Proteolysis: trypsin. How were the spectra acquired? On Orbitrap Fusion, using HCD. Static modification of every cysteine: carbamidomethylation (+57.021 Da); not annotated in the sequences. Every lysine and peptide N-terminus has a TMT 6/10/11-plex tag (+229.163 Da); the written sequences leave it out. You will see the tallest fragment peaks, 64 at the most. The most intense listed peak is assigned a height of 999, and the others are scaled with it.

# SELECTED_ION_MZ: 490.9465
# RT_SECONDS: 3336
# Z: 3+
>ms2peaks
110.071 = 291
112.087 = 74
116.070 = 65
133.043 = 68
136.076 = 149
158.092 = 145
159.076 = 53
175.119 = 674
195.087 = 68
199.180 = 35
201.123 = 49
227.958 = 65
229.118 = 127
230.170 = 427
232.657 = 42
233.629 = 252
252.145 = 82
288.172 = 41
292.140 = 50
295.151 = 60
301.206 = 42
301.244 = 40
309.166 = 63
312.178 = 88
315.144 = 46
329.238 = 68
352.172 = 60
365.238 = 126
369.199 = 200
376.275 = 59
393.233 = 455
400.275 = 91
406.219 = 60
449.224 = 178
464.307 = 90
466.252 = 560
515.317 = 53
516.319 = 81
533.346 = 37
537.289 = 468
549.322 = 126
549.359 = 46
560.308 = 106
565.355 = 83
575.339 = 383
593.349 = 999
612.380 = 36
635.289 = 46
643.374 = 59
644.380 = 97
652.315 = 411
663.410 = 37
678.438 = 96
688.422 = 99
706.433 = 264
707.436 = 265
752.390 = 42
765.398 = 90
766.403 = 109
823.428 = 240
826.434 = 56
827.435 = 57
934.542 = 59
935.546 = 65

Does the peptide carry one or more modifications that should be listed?
None.

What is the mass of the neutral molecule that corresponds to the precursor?
1469.818 Da. Working: subtract the proton mass 1.00728 from the m/z, then multiply by 3.

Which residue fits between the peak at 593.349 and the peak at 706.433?
Observed difference: 113.084. Matching residue: leucine or isoleucine (L/I). Residue mass: 113.084.

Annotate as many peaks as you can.
y1 +R 175.119 | y2 +H 312.178 | y3 +G 369.199 | y4 +P 466.252 | y4^2+ 233.629 | y5 +A 537.289 | y6 +D 652.315 | y7 +I 765.398 | b1 +Y 393.233 | b3 +VT 593.349 | b4 +I 706.433 | b6 +ID 934.542 | y1-17 158.092 | y2-17 295.151 | y3-17 352.172 | y4-17 449.224 | y6-17 635.289 | b3-18 575.339 | b4-18 688.422 | a1 365.238 | a2 464.307 | a3 565.355 | a4 678.438 | internal GH 195.087 | internal VT 201.123 | internal ID 229.118 | internal PGH 292.140 | Imm-H 110.071 | Imm-R-17 112.087 | Imm-Y 136.076 | cleaved tag 230.170 | b6 isotope 935.546

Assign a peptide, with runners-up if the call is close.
{"YVTIIDAPGHR": 0.99}